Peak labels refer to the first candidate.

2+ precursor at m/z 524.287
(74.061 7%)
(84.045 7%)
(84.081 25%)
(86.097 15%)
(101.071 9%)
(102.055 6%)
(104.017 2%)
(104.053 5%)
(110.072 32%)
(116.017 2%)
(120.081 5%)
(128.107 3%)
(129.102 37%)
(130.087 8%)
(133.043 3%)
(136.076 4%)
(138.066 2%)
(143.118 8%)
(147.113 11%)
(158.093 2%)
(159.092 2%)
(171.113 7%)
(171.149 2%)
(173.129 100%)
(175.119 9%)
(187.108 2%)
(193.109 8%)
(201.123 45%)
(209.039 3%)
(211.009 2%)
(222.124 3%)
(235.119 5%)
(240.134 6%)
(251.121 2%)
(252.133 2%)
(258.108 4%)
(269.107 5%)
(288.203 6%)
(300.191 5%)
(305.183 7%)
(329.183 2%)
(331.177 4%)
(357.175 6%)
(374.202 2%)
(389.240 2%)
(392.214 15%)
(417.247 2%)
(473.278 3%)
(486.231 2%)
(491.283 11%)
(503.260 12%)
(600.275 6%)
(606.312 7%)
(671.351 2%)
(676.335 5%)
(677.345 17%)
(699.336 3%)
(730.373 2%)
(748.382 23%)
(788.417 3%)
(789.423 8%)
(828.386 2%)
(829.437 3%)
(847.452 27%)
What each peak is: y1 +K = 147.113, y3 +GT = 305.183, y4 +S = 392.214, y5 +V = 491.283, y6 +D = 606.312, y7 +A = 677.345, y8 +A = 748.382, y9 +V = 847.452, b2 +TV = 201.123, b3 +V = 300.191, y1-H2O = 129.102, y1-NH3 = 130.087, y4-H2O = 374.202, y8-H2O = 730.373, y9-H2O = 829.437, a1 = 74.061, a2 = 173.129, internal-VA-CO = 143.118, internal-VA = 171.113, internal-VS = 187.108, internal-AAD = 258.108, internal-VAAD = 357.175, imm(K-NH3) = 84.081
Putative peptide: TVVAADVSGTK
Estimated probability: 99%
Calculated monoisotopic mass: 1046.5608 Da
Intensity explained: 64%
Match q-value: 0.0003
Protein match: DUF7596 domain-containing protein (M513_02030, A0A085N294)
Location: 145-155
Protein's organism: Trichuris suis
Neutral mass: 1046.559 Da
Order taken from the database: T1-V2, G9-T10

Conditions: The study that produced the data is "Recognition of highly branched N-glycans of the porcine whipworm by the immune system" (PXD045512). This sample is of Trichuris suis origin. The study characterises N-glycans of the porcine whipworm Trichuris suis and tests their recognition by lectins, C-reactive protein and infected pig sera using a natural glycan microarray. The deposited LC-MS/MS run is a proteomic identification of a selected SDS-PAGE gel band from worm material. Enzyme used for proteolysis: trypsin. MS/MS acquired on Q Exactive.